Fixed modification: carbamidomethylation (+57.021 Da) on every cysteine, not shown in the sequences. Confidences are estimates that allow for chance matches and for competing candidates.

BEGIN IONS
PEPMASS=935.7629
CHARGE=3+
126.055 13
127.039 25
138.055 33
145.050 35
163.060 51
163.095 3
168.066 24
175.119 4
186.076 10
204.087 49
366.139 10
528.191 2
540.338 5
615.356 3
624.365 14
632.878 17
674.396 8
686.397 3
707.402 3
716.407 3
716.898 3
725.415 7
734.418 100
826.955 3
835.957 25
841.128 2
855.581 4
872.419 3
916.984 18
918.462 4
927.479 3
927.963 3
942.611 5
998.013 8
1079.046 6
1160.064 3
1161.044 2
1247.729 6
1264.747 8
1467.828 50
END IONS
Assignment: AN(HexNAc2Hex7)HSGAVVLLKR
Est. probability: 0.90
Other possibilities: none
PTMs: an N-glycan of composition HexNAc2Hex7 on N2; Molecular formula: C113H193N21O60; Calculated monoisotopic mass: 2804.2697 Da; Cleavages seen: 4 of 11; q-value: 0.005; Observed mass: 2804.267 Da
Ion assignments:
m/z 734.418: Y1++
m/z 1467.828: Y1
m/z 204.087: oxonium HexNAc
m/z 138.055: oxonium HexNAc fragment
m/z 835.957: Y2++
m/z 168.066: oxonium HexNAc-2H2O
m/z 916.984: Y3++
m/z 632.878: Y0++
m/z 186.076: oxonium HexNAc-H2O
m/z 366.139: oxonium HexHexNAc
m/z 998.013: Y4++
m/z 1264.747: Y0
m/z 1079.046: Y5++
m/z 942.611: y9
m/z 540.338: y10++
m/z 175.119: y1
m/z 855.581: y8
m/z 528.191: oxonium Hex2HexNAc

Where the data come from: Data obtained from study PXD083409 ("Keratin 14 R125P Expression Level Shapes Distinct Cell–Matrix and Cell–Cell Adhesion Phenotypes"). In terms of species, the sample is from Homo sapiens. The study asks how the expression level of the dominant keratin 14 R125P mutation, which causes epidermolysis bullosa simplex, reshapes the adhesome and matrisome. Integrin adhesion complexes were isolated from isogenic human keratinocyte lines expressing defined ratios of wild-type and mutant K14 and quantified by label-free spectral-count proteomics. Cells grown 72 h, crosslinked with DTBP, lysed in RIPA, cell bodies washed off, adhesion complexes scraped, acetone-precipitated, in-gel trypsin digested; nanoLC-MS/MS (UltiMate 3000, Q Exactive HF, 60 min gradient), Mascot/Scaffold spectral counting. The sample: material: integrin adhesion complexes from keratinocytes; time: 72 h culture; extract: DTBP-crosslinked integrin adhesion complex isolation, in-gel trypsin digestion. The proteins underwent trypsin digestion. What were the spectra measured on? Q Exactive HF.